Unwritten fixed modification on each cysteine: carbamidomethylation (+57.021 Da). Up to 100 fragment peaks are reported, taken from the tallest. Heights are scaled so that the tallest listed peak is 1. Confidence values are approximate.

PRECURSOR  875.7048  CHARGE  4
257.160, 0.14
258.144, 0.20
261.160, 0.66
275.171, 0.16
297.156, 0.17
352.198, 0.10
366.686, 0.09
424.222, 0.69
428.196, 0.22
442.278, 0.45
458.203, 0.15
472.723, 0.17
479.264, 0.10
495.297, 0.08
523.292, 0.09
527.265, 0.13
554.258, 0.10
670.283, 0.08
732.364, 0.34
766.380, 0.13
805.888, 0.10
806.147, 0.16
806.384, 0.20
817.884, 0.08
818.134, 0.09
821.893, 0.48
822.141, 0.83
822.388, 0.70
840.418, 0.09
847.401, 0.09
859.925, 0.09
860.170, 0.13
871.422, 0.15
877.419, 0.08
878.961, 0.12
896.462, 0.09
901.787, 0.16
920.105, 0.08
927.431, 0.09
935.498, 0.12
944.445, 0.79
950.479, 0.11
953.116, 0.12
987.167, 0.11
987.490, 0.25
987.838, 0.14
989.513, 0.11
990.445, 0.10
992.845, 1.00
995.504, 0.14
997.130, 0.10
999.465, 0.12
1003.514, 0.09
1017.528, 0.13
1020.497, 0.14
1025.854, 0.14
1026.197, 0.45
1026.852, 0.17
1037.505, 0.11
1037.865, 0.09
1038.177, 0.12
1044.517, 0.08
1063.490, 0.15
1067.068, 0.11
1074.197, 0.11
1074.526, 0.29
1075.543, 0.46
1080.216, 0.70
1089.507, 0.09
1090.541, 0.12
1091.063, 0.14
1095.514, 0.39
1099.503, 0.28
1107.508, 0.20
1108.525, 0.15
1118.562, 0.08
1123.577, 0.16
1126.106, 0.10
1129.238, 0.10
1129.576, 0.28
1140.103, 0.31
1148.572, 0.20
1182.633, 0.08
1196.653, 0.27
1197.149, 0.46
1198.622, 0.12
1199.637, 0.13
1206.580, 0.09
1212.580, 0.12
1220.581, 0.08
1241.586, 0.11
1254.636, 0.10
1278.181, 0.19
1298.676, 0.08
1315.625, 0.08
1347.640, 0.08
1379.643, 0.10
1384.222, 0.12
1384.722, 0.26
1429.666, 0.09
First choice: LFYVPQRPYMTLGTLRDQVIYPDGREDQK with an M+1 precursor - fairly confident
Formula: C158H244N42O46S | Calculated mass: 3497.7766 Da | Explained intensity: 47% | Backbone bonds with an ion: 12 of 28 | Protein match: ATP-binding cassette sub-family D member 3 (ABCD3, P28288) | Position in protein: 505-533 | Protein's organism: Homo sapiens | Order not fixed by the main ion series: P5-L12, G13-L15, R16-V19, G24-D27, Q28-K29
Identified fragments:
275.171 → y2+
732.364 → y6+
366.686 → y6++
847.401 → y7+
944.445 → y8+
472.723 → y8++
1107.508 → y9+
554.258 → y9++
1220.581 → y10+
859.925 → y14++
995.504 → y17++
992.845 → y25+++
1025.854 → y26+++
1080.216 → y27+++
1129.238 → y28+++
261.160 → b2+
424.222 → b3+
523.292 → b4+
1140.103 → b19++
1196.653 → b20++
1278.181 → b21++
1384.222 → b23++
1075.543 → b27+++
257.160 → y2-H2O+
258.144 → y2-NH3+
1089.507 → y9-H2O+
1017.528 → b17-H2O++
495.297 → a4+
458.203 → int. DGRE
670.283 → int. PDGRED
1026.197 → y26+++ 13C
1129.576 → y28+++ 13C
1197.149 → b20++ 13C
1384.722 → b23++ 13C

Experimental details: The sample is from Homo sapiens. The protease here was trypsin. Note that fragmentation was by HCD.